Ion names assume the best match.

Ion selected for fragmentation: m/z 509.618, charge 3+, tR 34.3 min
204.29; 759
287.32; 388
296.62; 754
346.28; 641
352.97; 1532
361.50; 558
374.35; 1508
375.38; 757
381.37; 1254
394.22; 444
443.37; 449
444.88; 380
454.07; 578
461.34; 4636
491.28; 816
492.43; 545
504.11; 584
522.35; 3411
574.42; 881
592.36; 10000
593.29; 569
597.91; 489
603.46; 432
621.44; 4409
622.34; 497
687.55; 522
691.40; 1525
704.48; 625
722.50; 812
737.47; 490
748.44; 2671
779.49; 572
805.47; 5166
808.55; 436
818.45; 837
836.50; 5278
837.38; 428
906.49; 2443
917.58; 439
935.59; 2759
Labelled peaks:
y6 592.36
b8 836.50
y9 805.47
y5 461.34
b5 621.44
b4 522.35
b9 935.59
y8 748.44
y10 906.49
b6-H2O^2 352.97
y7 691.40
y4 374.35
b7-H2O^2 381.37
y6-H2O 574.42
b8-H2O 818.45
b6 722.50
y2 204.29
y7^2 346.28
b6-H2O 704.48
y10^2 454.07
b7 779.49
y6 iso1 593.29
b5 iso1 622.34
y5-H2O 443.37
y9-H2O^2 394.22
b9-H2O 917.58
b5-H2O 603.46
b8 iso1 837.38
y10-H2O^2 444.88
Peptide call: KFVFVTGGVMSGLGK (0.99)
Modifications: none; Calculated mass: 1525.8327 Da; Matched intensity: 90%; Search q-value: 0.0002

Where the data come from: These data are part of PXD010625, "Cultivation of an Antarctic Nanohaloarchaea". Sample conditions: run type: fraction series; organism: Candidatus Nanohaloarchaeum antarcticus with Halorubrum lacusprofundi (enrichment co-culture); material: cells (whole cell protein extract); extract: SDS-PAGE gel slice, in-gel trypsin digest; fraction: gel slice 52-95 kDa. Protein cleavage by trypsin. The instrument was Orbitrap Fusion Lumos. Low-resolution MS/MS; allow 0.5 m/z on fragment masses.